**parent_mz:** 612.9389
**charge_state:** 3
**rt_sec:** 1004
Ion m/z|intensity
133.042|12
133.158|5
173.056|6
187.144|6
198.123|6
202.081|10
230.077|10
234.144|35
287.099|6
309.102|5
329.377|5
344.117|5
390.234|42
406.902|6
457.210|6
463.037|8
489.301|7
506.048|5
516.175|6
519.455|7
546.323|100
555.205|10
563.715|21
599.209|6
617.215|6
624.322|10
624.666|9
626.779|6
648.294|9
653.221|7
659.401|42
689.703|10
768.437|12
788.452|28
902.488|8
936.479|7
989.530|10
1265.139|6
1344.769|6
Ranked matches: {"(cam)-GDNGDTAC(cam)SNEIGVGVSK": "tentative, 60%", "GDNGD(cam)TAC(cam)SNEIGVGVSK": "doubtful, 5%", "another sequence or form": "doubtful, 35%"}
Peak assignments for the leading candidate: Imm-C(cam) 133.042; GD internal 173.056; a2 202.081; b2 230.077; y2 234.144; DNG internal 287.099; b3 344.117; y4 390.234; y5 489.301; b5 516.175; y6 546.323; b6-H2O 599.209; b6 617.215; y7 659.401; y8 788.452; y9 902.488; y10 989.530

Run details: Species sampled: Homo sapiens. Sample conditions: strain: HEK293T; material: recombinant protein purified from conditioned medium; genotype: POGLUT2 and POGLUT3 double knockout; protein: FBN1 C-terminal fragment. The protease used was trypsin. Fragmentation: HCD; instrument: Q Exactive.